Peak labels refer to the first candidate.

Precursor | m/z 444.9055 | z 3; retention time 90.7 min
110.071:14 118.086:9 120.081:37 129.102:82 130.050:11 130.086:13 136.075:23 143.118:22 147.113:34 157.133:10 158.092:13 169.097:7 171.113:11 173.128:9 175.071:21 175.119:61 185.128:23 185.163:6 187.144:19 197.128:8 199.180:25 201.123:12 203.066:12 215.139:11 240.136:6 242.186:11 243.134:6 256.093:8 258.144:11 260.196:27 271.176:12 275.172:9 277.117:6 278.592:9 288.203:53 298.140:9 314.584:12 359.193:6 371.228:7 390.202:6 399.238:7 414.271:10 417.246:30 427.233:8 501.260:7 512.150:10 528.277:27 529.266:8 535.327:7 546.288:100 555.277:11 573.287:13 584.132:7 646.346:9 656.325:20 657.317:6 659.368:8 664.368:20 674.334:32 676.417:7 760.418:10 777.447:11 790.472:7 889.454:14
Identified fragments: 175.119 = y1 +R | 288.203 = y2 +L | 417.246 = y3 +E | 546.288 = y4 +E | 659.368 = y5 +I | 760.418 = y6 +T | 889.454 = y7 +E | 203.066 = b2 +DS | 573.287 = b5 +LKE | 674.334 = b6 +T | 158.092 = y1-NH3 | 271.176 = y2-NH3 | 399.238 = y3-H2O | 528.277 = y4-H2O | 529.266 = y4-NH3 | 298.140 = b3-H2O | 555.277 = b5-H2O | 656.325 = b6-H2O | 175.071 = a2 | 173.128 = SL-CO internal | 187.144 = TI-CO internal | 197.128 = TI-H2O internal | 201.123 = SL internal | 215.139 = TI internal | 240.136 = KE-H2O internal | 242.186 = LK internal | 243.134 = IE internal | 258.144 = KE internal | 359.193 = KET internal | 371.228 = LKE internal
Best candidate: DSLKETIEELR (confident)
Modifications: none
Chemical formula: C56H97N15O22
Calculated mass: 1331.6933 Da
Bonds covered: 8 of 10
Organism: Mus musculus
Neutral mass: 1331.695 Da
Stretches of unproven order: D1-S2, L3-K4

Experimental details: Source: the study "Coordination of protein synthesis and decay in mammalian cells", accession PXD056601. Sample: Mus musculus. Peptides were generated by digestion with trypsin. The measurements used Orbitrap Exploris 480 as the mass spectrometer and HCD for fragmentation.